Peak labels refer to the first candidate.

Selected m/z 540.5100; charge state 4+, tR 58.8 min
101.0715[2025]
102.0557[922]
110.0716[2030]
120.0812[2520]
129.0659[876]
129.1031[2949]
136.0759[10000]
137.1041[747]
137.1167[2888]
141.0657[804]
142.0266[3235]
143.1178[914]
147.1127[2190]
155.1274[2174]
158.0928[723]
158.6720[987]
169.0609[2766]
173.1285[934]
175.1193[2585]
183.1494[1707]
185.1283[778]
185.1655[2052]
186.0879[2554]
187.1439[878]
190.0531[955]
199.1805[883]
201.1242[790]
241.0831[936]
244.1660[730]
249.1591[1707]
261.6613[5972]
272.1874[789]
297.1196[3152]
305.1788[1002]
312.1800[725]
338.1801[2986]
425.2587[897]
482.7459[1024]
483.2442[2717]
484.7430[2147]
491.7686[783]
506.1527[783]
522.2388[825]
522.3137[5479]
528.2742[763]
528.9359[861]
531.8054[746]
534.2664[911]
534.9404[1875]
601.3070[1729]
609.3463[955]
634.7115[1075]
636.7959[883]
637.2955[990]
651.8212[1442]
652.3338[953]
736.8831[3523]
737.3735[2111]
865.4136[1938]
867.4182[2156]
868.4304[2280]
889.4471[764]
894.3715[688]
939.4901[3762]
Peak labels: 175.12 = y1+ | 312.18 = y2+ | 425.26 = y3+ | 522.31 = y4+ | 261.66 = y4++ | 609.35 = y5+ | 305.18 = y5++ | 601.31 = y10++ | 651.82 = y11++ | 736.88 = y13++ | 534.27 = y14+++ | 158.09 = y1-NH3+ | 169.06 = b2-H2O+ | 297.12 = b3-H2O+ | 102.06 = a1+ | 101.07 = imm Q | 110.07 = imm H | 120.08 = imm F
ID: EGQEDQGLTKDFSN[+0.9840]SPLHR 80% / EGQEDQGLTKDFSNSPLHR at M+1 10%
The 1 Da shift has two readings: isotope or deamidation.
Protein: Polypyrimidine tract-binding protein 3 (PTBP3, O95758)
Organism: Homo sapiens
Precursor neutral mass: 2158.011 Da

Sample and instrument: The sample analysed here came from Homo sapiens. Cleaved with trypsin. Fragment ions were generated by HCD.